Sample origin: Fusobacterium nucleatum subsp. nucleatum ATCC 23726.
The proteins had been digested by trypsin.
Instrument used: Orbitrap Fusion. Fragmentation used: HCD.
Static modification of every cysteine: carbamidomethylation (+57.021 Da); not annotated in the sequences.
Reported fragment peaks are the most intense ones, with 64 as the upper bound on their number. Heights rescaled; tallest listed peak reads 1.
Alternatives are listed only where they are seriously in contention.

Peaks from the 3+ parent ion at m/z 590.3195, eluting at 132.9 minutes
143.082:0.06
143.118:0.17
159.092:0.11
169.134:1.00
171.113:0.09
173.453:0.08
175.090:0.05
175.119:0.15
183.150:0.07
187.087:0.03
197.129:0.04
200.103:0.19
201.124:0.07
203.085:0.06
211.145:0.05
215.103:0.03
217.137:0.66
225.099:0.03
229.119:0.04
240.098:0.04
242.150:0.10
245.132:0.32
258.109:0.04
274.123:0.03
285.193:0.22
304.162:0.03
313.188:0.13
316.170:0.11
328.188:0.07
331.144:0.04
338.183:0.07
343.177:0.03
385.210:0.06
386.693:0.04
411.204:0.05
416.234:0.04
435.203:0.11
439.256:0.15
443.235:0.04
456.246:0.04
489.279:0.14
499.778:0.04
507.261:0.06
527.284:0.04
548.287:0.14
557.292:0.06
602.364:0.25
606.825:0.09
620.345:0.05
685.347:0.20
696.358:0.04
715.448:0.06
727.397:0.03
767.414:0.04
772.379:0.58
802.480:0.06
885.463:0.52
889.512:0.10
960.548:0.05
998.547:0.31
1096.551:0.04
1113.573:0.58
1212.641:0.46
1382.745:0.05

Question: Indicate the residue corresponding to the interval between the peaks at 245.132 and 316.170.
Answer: A difference of 71.038 is observed; it matches alanine (A), residue mass 71.037.

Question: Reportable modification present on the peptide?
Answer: No modifications to list.

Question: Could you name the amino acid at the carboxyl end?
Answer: Arginine (R).

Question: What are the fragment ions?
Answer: 175.119 -> y1 | 304.162 -> y2 | 435.203 -> y3 | 548.287 -> y4 | 685.347 -> y5 | 343.177 -> y5^2+ | 772.379 -> y6 | 386.693 -> y6^2+ | 885.463 -> y7 | 443.235 -> y7^2+ | 998.547 -> y8 | 499.778 -> y8^2+ | 1113.573 -> y9 | 557.292 -> y9^2+ | 1212.641 -> y10 | 606.825 -> y10^2+ | 1382.745 -> y12 | 727.397 -> y13^2+ | 245.132 -> b2 | 316.170 -> b3 | 1096.551 -> y9-NH3 | 217.137 -> a2 | 143.082 -> internal-AA | 143.118 -> internal-GI-CO | 171.113 -> internal-GI | 175.090 -> internal-MA-CO | 200.103 -> internal-AAG | 201.124 -> internal-LS | 203.085 -> internal-MA | 215.103 -> internal-VD | 225.099 -> internal-SH | 229.119 -> internal-DI | 242.150 -> internal-AGI | 274.123 -> internal-MAA | 313.188 -> internal-AAGI | 328.188 -> internal-IVD | 331.144 -> internal-MAAG | 338.183 -> internal-LSH | 385.210 -> internal-GIVD

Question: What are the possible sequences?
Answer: LMAAGIVDILSHLMER, probability 99%

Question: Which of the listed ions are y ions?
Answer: y1, y2, y3, y4, y5, y6, y7, y8, y9, y10, y12 and y13.

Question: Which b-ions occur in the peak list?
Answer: b2 and b3.